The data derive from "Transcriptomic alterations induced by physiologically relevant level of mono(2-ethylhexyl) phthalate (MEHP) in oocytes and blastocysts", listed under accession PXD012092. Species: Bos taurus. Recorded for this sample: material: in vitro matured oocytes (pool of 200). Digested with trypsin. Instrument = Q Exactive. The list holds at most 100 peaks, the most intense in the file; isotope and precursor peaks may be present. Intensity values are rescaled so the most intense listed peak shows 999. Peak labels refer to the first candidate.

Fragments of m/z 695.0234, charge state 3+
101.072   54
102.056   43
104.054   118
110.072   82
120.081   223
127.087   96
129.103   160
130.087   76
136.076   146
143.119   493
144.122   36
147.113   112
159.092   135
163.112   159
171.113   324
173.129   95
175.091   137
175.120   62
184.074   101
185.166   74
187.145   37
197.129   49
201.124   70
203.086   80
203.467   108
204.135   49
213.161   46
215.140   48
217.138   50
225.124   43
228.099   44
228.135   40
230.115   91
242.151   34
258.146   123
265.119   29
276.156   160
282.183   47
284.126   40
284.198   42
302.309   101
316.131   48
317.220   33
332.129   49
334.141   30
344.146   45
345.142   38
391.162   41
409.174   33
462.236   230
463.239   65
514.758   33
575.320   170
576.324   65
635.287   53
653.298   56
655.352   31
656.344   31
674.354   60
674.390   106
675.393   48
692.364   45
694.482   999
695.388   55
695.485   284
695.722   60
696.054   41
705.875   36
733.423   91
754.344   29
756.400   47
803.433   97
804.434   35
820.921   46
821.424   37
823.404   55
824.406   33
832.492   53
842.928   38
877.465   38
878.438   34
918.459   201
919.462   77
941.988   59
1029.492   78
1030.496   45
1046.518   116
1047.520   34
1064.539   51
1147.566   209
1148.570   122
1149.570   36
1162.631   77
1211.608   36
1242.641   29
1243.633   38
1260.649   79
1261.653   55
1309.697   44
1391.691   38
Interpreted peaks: 101.072 (Q immonium), 102.056 (E immonium), 104.054 (M immonium), 129.103 (y1-H2O+), 130.087 (y1-NH3+), 136.076 (Y immonium), 143.119 (a2+), 144.122 (a2+ 13C), 147.113 (y1+), 159.092 (W immonium), 171.113 (b2+), 185.166 (int(VI-CO)), 187.145 (int(LT-CO)), 197.129 (int(LT-H2O)), 213.161 (int(VI)), 215.140 (int(LT)), 230.115 (int(TQ)), 258.146 (y2-H2O+), 265.119 (int(TY)), 276.156 (y2+), 284.198 (b3+), 316.131 (int(WE)), 344.146 (int(DEV)), 345.142 (int(TQD)), 409.174 (int(GSTY)), 462.236 (y3+), 463.239 (y3+ 13C), 514.758 (y8-H2O++), 575.320 (y4+), 576.324 (y4+ 13C), 674.354 (b7-H2O+), 674.390 (y5+), 675.393 (y5+ 13C), 692.364 (b7+), 803.433 (y6+), 804.434 (y6+ 13C), 823.404 (b8+), 824.406 (b8+ 13C), 918.459 (y7+), 919.462 (y7+ 13C), 1029.492 (y8-NH3+), 1030.496 (y8-NH3+ 13C), 1046.518 (y8+), 1047.520 (y8+ 13C), 1147.566 (y9+), 1148.570 (y9+ 13C), 1149.570 (y9+ 13C2), 1242.641 (y10-H2O+), 1243.633 (y10-NH3+), 1260.649 (y10+), 1261.653 (y10+ 13C), 1391.691 (y11+)
Proposed peptide: AVIGSTYMLTQDEVLWEK
How sure: almost certain, 99%
Other contenders: none in contention
Precursor error: +6.7 ppm
Explained intensity: 54%
Cleavages seen: 13 of 17
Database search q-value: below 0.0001
Taxon: Bos taurus
Residues whose order the peaks leave open: A1-V2, G4-Y7